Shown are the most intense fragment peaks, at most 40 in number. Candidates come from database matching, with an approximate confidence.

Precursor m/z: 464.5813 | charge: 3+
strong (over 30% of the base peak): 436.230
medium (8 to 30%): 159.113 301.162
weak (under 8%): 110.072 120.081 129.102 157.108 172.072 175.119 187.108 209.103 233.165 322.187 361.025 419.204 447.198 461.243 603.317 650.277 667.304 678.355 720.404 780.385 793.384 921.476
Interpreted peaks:
175.12	y1
322.19	y2
678.36	y5
793.38	y6
921.48	y7
461.24	y7++
603.32	y10++
187.11	b2
157.11	y1-H2O
159.11	a2
120.08	immonium F
Top hit: SVGNIKDVQEFR (prob. 99%)
Elemental formula: C60H98N18O20; Monoisotopic mass: 1390.7205 Da; Mass error: +1.1 ppm; Bonds covered: 6 of 11; Measured neutral mass: 1390.722 Da

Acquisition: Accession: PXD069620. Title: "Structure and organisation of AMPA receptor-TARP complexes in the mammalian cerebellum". Sampled organism(s): Sus scrofa domesticus. Peptides were produced with trypsin as the protease. Instrument: Q Exactive Plus, HCD.